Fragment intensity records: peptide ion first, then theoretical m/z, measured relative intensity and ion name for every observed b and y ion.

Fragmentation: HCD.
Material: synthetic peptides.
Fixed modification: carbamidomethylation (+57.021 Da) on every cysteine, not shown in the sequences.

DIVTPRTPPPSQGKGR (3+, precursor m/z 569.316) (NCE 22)
[229.118,3201] "b2"
[328.187,1300] "b3"
[392.222,100] "b7²⁺"
[413.730,300] "y8²⁺"
[417.257,400] "y4"
[429.234,800] "b4"
[440.748,400] "b8²⁺"
[462.257,900] "y9²⁺"
[489.274,500] "b9²⁺"
[545.315,300] "y5"
[590.831,100] "y11²⁺"
[632.347,500] "y6"
[639.357,4199] "y12²⁺"
[689.881,5898] "y13²⁺"
[729.400,1100] "y7"
[739.415,10000] "y14²⁺"
[783.436,600] "b7"
[826.453,300] "y8"

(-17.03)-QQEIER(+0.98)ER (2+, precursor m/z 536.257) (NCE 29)
[175.119,5898] "y1"
[240.098,7002] "b2"
[304.162,3899] "y2"
[369.140,10000] "b3"
[461.247,3999] "y3"
[482.225,700] "b4"
[590.289,9702] "y4"
[611.267,600] "b5"
[703.373,3999] "y5"
[832.416,2900] "y6"

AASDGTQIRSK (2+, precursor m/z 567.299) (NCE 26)
[143.081,2900] "b2"
[147.113,1700] "y1"
[230.114,800] "b3"
[234.145,400] "y2"
[345.140,1500] "b4"
[390.246,1400] "y3"
[395.233,2600] "y7²⁺"
[452.746,1500] "y8²⁺"
[494.246,900] "b10²⁺"
[496.262,10000] "y9²⁺"
[503.330,1200] "y4"
[531.781,4299] "y10²⁺"
[631.268,400] "b7"
[631.389,1300] "y5"
[732.436,900] "y6"
[789.458,3000] "y7"
[900.453,400] "b9"
[904.485,1300] "y8"
[991.517,3401] "y9"

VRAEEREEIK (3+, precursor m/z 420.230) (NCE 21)
[147.113,1100] "y1"
[260.197,3401] "y2"
[337.695,200] "y5²⁺"
[402.217,3601] "y6²⁺"
[435.725,400] "b7²⁺"
[456.257,1801] "b4"
[500.246,10000] "b8²⁺"
[502.256,200] "y8²⁺"
[556.788,3701] "b9²⁺"
[585.299,100] "b5"

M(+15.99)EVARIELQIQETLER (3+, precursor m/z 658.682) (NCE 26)
[175.119,700] "y1"
[277.085,2000] "b2"
[302.150,200] "b5²⁺"
[304.162,700] "y2"
[358.692,200] "b6²⁺"
[376.154,1700] "b3"
[388.201,1200] "y6²⁺"
[417.246,900] "y3"
[423.213,2000] "b7²⁺"
[444.743,2000] "y7²⁺"
[447.191,200] "b4"
[479.755,2700] "b8²⁺"
[508.772,700] "y8²⁺"
[518.293,3000] "y4"
[543.784,10000] "b9²⁺"
[565.314,400] "y9²⁺"
[600.326,1801] "b10²⁺"
[603.292,200] "b5"
[629.836,200] "y10²⁺"
[647.336,7700] "y5"
[664.356,800] "b11²⁺"
[686.378,200] "y11²⁺"
[716.376,400] "b6"
[728.877,600] "b12²⁺"
[764.428,700] "y12²⁺"
[775.394,9600] "y6"
[779.401,200] "b13²⁺"
[799.947,3701] "y13²⁺"
[845.419,2100] "b7"
[849.481,4500] "y14²⁺"
[888.479,5200] "y7"
[914.002,1000] "y15²⁺"
[958.503,2700] "b8"
[1016.537,1200] "y8"
[1086.561,3999] "b9"
[1129.621,400] "y9"
[1199.645,1200] "b10"

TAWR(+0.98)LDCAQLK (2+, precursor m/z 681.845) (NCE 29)
[147.113,900] "y1"
[173.092,1500] "b2"
[260.197,1000] "y2"
[359.171,1700] "b3"
[388.255,600] "y3"
[424.221,100] "y7²⁺"
[459.293,700] "y4"
[502.763,200] "y8²⁺"
[516.257,300] "b4"
[595.803,2700] "y9²⁺"
[619.323,1899] "y5"
[734.350,5000] "y6"
[847.434,10000] "y7"
[1004.519,1300] "y8"
[1190.599,400] "y9"

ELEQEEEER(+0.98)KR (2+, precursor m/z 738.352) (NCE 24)
[175.119,3000] "y1"
[243.134,2500] "b2"
[303.214,6602] "y2"
[372.177,2200] "b3"
[460.299,2300] "y3"
[500.235,1300] "b4"
[552.768,6201] "y8²⁺"
[589.342,2700] "y4"
[617.289,10000] "y9²⁺"
[629.278,2200] "b5"
[673.831,3799] "y10²⁺"
[718.384,3101] "y5"
[758.320,1400] "b6"
[847.427,5400] "y6"
[887.363,1000] "b7"
[976.469,4700] "y7"
[1016.405,1899] "b8"
[1104.528,2500] "y8"
[1173.491,600] "b9"
[1233.571,1899] "y9"

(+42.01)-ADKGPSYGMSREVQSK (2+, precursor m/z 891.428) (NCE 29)
[234.145,600] "y2"
[357.177,500] "b3"
[362.203,1100] "y3"
[414.198,1801] "b4"
[461.272,700] "y4"
[684.832,1300] "y12²⁺"
[713.343,3501] "y13²⁺"
[774.859,2100] "b14²⁺"
[777.391,10000] "y14²⁺"
[818.368,1500] "b8"
[833.448,400] "y7"
[834.904,1899] "y15²⁺"
[1021.510,2500] "y9"
[1184.573,1200] "y10"
[1192.542,400] "b11"
[1368.658,3401] "y12"
[1420.653,1100] "b13"
[1425.679,5000] "y13"

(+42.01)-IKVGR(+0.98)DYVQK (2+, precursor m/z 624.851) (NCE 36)
[147.113,6299] "y1"
[275.171,7202] "y2"
[284.197,2000] "b2"
[374.240,4500] "y3"
[383.265,7798] "b3"
[440.287,1500] "b4"
[537.303,6299] "y4"
[652.330,10000] "y5"
[712.399,1600] "b6"
[866.437,5400] "y7"
[965.505,4500] "y8"
[1093.600,600] "y9"

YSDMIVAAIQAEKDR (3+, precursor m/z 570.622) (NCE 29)
[175.119,1000] "y1"
[251.103,3601] "b2"
[366.130,3501] "b3"
[418.241,700] "y3"
[465.754,900] "y8²⁺"
[501.272,4399] "y9²⁺"
[550.807,8101] "y10²⁺"
[607.349,3601] "y11²⁺"
[618.321,900] "y5"
[672.869,2800] "y12²⁺"
[730.382,9600] "y13²⁺"
[746.379,3201] "y6"
[773.898,10000] "y14²⁺"
[859.463,2500] "y7"
[930.500,1300] "y8"
[1001.537,4299] "y9"
[1100.606,2600] "y10"

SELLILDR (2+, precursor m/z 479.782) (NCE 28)
[175.119,1899] "y1"
[217.082,9399] "b2"
[290.146,900] "y2"
[330.166,4299] "b3"
[403.230,4700] "y3"
[443.250,800] "b4"
[516.314,10000] "y4"
[556.334,200] "b5"
[629.398,8799] "y5"
[742.482,8398] "y6"

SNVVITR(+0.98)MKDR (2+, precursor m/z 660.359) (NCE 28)
[175.119,3999] "y1"
[202.082,8101] "b2"
[290.146,1899] "y2"
[301.151,10000] "b3"
[400.219,6602] "b4"
[418.241,800] "y3"
[460.753,700] "y7²⁺"
[510.287,3501] "y8²⁺"
[513.303,900] "b5"
[549.281,2700] "y4"
[559.821,1100] "y9²⁺"
[706.366,1000] "y5"
[807.414,5200] "y6"
[920.498,6602] "y7"
[1019.567,4600] "y8"

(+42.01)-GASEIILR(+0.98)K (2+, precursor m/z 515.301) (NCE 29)
[147.113,5698] "y1"
[171.076,6099] "b2"
[258.108,5098] "b3"
[304.198,3799] "y2"
[387.151,6201] "b4"
[417.282,5098] "y3"
[500.235,6699] "b5"
[530.366,8799] "y4"
[613.319,2700] "b6"
[643.450,10000] "y5"
[772.493,4700] "y6"
[859.525,2700] "y7"

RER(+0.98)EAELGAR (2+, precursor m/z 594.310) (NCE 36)
[175.119,10000] "y1"
[246.156,600] "y2"
[286.151,5898] "b2"
[303.178,1500] "y3"
[386.683,200] "b6²⁺"
[416.262,9399] "y4"
[443.236,600] "b3"
[471.736,500] "b8²⁺"
[545.304,700] "y5"
[572.279,1000] "b4"
[616.341,4800] "y6"
[643.316,1000] "b5"
[745.384,5298] "y7"
[772.358,5298] "b6"
[885.442,2400] "b7"
[902.469,500] "y8"
[1013.501,1000] "b9"
[1031.512,1100] "y9"